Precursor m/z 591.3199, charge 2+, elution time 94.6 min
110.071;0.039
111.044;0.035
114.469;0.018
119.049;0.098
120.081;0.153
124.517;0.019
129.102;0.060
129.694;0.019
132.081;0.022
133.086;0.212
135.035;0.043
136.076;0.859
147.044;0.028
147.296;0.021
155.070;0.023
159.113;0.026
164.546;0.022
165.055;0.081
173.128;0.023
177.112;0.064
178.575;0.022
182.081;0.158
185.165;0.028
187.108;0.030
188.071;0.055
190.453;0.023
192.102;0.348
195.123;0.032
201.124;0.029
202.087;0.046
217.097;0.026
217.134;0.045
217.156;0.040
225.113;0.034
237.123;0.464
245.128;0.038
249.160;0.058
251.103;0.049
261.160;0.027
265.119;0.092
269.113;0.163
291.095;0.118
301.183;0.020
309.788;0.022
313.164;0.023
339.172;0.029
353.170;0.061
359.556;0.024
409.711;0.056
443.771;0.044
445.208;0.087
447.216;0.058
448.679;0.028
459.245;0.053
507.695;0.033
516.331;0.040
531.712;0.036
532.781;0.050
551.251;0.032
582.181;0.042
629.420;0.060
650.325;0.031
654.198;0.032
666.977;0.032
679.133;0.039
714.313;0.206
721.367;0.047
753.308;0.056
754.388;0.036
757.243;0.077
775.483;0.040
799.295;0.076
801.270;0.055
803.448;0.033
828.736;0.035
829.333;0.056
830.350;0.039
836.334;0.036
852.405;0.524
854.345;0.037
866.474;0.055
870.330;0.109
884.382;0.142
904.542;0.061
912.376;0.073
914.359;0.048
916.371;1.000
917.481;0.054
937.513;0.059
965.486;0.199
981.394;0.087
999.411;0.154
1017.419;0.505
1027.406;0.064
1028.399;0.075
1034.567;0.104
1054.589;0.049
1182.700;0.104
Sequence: FPAGGDGLHLVV
Confidence: 0.90
Other possibilities: n/a
Modified residues: none; Calculated monoisotopic mass: 1180.6241 Da; Matched intensity: 14%; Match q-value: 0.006; From protein: Exosome RNA helicase MTR4 (MTREX, P42285); Protein positions: 321-332; Measured neutral mass: 1180.625 Da
Identified fragments:
| m/z | ion |
|---|---|
| 852.405 | b9 |
| 965.486 | b10 |
| 120.081 | imm. F |
| 1034.567 | y11 |
| 937.513 | y10 |
| 866.474 | y9 |
| 532.781 | b11²⁺ |
| 217.134 | a2 |
| 217.156 | y2 |
| 110.071 | imm. H |
| 245.128 | b2 |

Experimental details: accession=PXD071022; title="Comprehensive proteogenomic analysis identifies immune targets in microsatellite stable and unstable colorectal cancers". Sample: Homo sapiens. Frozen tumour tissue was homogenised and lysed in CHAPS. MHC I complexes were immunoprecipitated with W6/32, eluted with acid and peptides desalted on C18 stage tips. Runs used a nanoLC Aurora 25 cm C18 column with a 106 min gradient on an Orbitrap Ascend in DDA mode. The sample: material: primary tumor tissue (colon); clinical group: colorectal adenocarcinoma; extract: HLA class I peptides (W6/32 immunoprecipitation). Data were acquired on peptides that had not been treated with a protease. The mass spectrometer used for acquisition was Orbitrap Ascend.